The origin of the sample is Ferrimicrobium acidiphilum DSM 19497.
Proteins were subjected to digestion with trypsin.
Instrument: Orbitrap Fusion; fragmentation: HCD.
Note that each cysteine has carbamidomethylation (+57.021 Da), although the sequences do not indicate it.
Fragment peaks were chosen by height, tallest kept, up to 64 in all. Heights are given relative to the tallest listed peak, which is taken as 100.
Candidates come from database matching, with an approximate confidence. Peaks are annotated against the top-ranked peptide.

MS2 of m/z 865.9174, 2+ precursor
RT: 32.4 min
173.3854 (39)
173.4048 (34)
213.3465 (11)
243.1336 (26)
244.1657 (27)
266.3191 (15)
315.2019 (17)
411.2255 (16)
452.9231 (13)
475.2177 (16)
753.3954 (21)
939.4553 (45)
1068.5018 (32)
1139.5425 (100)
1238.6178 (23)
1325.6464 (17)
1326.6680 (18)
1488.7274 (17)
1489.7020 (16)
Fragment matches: 1139.5425 = y_11, 939.4553 = y_9, 1068.5018 = y_10, 244.1657 = y_2, 243.1336 = b_2, 1238.6178 = y_12, 753.3954 = y_7, 315.2019 = y_3, 1488.7274 = y_14, 1325.6464 = y_13, 475.2177 = b_4-H2O
Best hit: IEYSVAEGEGAFYAPK
Chance of being right: 0.99
Mods: none
Chemical formula: C80H115N17O26
Theoretical neutral mass: 1729.8199 Da
Share of listed intensity explained: 68%
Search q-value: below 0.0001
Protein's organism: Ferrimicrobium acidiphilum
Precursor neutral mass: 1729.820 Da
Cleavage: one end was not made by the enzyme
Residues the ladder does not order: I1-E2, G8-E9, G10-Y13, P15-K16